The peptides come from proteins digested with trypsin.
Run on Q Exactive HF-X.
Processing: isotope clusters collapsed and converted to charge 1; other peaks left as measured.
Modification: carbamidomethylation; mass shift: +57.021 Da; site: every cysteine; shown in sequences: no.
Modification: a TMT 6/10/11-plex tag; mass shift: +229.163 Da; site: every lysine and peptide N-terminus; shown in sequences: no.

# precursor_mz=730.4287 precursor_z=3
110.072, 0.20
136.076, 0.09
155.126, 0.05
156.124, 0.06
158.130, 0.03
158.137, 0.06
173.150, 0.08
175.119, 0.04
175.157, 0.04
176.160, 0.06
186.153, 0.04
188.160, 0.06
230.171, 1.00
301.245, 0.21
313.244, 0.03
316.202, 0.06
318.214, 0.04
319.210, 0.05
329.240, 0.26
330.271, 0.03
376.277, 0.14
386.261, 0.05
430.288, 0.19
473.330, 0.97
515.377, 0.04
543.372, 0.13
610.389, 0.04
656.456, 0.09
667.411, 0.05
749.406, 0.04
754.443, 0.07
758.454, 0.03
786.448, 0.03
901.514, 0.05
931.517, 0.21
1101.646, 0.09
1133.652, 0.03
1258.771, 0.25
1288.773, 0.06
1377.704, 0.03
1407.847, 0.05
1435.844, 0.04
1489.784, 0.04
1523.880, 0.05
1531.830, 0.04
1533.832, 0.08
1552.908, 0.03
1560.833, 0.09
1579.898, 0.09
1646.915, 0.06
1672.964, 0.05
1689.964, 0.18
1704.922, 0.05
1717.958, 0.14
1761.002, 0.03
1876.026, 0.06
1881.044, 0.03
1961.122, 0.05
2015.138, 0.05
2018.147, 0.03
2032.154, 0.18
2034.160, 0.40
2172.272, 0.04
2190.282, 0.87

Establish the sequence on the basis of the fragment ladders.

The precursor at m/z 730.4287, charge 3+, has a neutral mass of 2188.264 Da.

y ladder, starting at 19.018 for water plus a proton, read from the C-terminus:
y1 376.277: +357.259 = K(+229.16)
y2 473.330: +97.053 = P
y3 610.389: +137.059 = H
y4 667.411: +57.022 = G
y5 754.443: +87.032 = S
y6 901.514: +147.071 = F
y7 1258.771: +357.257 = K(+229.16)
y9 1533.832: +275.061 = possibly C(+57.02) + D
y10 1646.915: +113.083 = L/I
End of the y ladder to MH+: 542.36 = unidentified residues

From a start of one proton (1.007), the b ions read from the N-terminal end:
b1 329.240: +328.233 = V with the terminal +229.16
b2 430.288: +101.048 = T
b3 543.372: +113.084 = L/I
b4 656.456: +113.084 = L/I
b6 931.517: +275.061 = possibly C(+57.02) + D
b7 1288.773: +357.256 = K(+229.16)
b8 1435.844: +147.071 = F
b10 1579.898: +144.054 = possibly G + S
How far from the last b ion to MH+ minus water? 591.36 = unidentified residues

Together the steps give VTLL[275.061]KFSGHPK, with each open stretch written as its mass. Mass does not tell L from I, so L stands for either.

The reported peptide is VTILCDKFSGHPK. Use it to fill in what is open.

The gap of 275.061 is C[Carbamidomethyl]D, calculated 275.058.
Calculated mass 2188.265 Da; observed 2188.264 Da.

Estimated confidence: very strong
Identified fragments: y1 376.277 | y2 473.330 | y3 610.389 | y4 667.411 | y5 754.443 | y6 901.514 | y7 1258.771 | y9 1533.832 | y10 1646.915 | b1 329.240 | b2 430.288 | b3 543.372 | b4 656.456 | b6 931.517 | b7 1288.773 | b8 1435.844 | b10 1579.898 | a1 301.245 | a3 515.377 | a8 1407.847 | imm. H 110.072 | intact tag 230.171